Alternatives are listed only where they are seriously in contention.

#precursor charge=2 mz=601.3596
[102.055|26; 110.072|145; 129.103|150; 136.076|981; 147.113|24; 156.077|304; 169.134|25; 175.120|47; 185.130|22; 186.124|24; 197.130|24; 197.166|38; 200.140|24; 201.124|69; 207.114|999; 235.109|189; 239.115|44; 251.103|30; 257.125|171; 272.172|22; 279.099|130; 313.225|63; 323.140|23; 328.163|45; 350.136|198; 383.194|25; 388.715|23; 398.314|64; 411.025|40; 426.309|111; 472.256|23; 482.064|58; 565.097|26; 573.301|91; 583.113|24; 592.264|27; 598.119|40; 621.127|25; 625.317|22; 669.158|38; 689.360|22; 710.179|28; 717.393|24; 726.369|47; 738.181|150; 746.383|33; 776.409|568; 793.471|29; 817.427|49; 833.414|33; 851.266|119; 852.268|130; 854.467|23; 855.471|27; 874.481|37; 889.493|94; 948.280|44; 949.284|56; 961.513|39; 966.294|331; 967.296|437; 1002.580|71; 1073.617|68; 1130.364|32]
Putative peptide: KAIIPAAGFGTR (prob. 90%)
PTMs: none
Chemical formula: C55H92N16O14
Error: +5.6 ppm
Matched intensity: 16%
Cleavages seen: 5 of 11
Protein match: UTP--glucose-1-phosphate uridylyltransferase (MMP1091, Q6LYA0)
Organism: Methanococcus maripaludis
Precursor neutral mass: 1200.705 Da
Residues the ladder does not order: P5-T11
Explained peaks: y1 = 175.120, b2 = 200.140, b3 = 313.225, a4 = 398.314, b4 = 426.309, y8 = 776.409, y9 = 889.493, y10 = 1002.580, y11 = 1073.617
Likely also present: KTPGVEIEISGGGSGNGIK/3 at m/z 600.66, with y1 = 147.113, y8 = 689.360, y9 = 746.383, y10 = 833.414, b8 = 854.467

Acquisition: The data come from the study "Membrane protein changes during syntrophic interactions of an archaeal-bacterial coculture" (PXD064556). The study's record names Nitratidesulfovibrio vulgaris str. Hildenborough and Methanococcus maripaludis S2. The sample: material: whole cells; medium: CCMA medium, anaerobic, 37 °C; time: stationary phase. The proteins were cleaved with trypsin. Mass spectrometer Orbitrap Exploris 480, fragmentation HCD.